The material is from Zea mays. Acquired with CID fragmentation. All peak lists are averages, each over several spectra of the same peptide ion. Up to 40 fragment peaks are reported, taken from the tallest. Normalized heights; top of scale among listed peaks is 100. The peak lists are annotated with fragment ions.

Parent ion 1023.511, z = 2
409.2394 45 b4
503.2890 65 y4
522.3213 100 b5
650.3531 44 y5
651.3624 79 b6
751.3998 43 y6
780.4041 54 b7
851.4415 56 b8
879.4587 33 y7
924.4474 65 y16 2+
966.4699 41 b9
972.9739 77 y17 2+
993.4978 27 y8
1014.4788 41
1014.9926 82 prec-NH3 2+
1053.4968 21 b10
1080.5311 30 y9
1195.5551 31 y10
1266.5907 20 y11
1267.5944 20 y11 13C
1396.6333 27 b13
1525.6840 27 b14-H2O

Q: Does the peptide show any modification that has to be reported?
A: No.

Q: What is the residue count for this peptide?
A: 18 residues in total.

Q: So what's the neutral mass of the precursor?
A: 2045.007 Da, i.e. (m/z − 1.00728) × 2.

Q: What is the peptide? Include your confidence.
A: TPPLIEEADSNQTFSLQR
Confidence in the match: 0.99

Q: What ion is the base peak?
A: That peak, m/z 522.3213, is b5: the first 5 residues (TPPLI), charge 1+.